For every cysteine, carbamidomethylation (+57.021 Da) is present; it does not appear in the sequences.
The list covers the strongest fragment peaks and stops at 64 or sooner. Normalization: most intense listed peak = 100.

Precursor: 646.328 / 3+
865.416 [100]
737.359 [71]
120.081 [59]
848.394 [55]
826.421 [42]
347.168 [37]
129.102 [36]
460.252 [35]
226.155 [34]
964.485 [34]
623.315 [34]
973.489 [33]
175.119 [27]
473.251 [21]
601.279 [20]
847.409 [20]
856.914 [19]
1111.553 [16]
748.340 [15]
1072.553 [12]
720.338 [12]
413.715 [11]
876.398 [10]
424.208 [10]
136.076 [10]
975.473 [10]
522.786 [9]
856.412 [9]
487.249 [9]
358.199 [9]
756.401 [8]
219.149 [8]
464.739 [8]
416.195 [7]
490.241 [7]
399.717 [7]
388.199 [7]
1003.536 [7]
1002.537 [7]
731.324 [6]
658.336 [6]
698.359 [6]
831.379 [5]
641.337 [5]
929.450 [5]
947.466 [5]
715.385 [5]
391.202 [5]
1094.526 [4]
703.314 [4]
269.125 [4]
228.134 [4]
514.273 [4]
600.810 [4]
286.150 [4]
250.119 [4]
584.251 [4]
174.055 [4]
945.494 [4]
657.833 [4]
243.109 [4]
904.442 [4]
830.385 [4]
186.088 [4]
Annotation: y1 +R 175.119 | y3 +GD 347.168 | y4 +I 460.252 | y5 +Y 623.315 | y6 +N 737.359 | y7 +Q 865.416 | y8 +V 964.485 | y9 +F 1111.553 | y16 2+ 856.412 | b2 +PK 226.155 | b7 641.337 | b8 +G 698.359 | b9 +Q 826.421 | b9 2+ 413.715 | b10 +F 973.489 | b10 2+ 487.249 | b11 +V 1072.553 | b12 2+ +Q 600.810 | b13 2+ +N 657.833 | y6-NH3 720.338 | y7-H2O 847.409 | y7-NH3 848.394 | y7-H2O 2+ 424.208 | y8-NH3 947.466 | y9-NH3 1094.526 | a10 945.494 | int. GQ 186.088 | int. VQ 228.134 | int. QN 243.109 | int. PGGG 269.125 | int. PGGGF 416.195 | imm(F) 120.081 | imm(Y) 136.076 | b13 2+ iso1 658.336 | y16 2+ iso1 856.914
Call: PKPGGGFGQFVQNYIGDR [secure, 99%]
Mods: none
Theoretical neutral mass: 1935.9591 Da
Cleavages seen: 11 of 17
From protein: AtTam37 zinc finger domain-containing protein (KIW84_056790, A0A9D4WZA6)
Measured neutral mass: 1935.962 Da

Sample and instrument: Species: Lathyrus oleraceus. Conditions of this sample: material: chloroplast membrane fraction; extract: sucrose gradient membrane fraction, in-gel tryptic digest. The proteins had been digested by trypsin. Source instrument: Orbitrap Eclipse.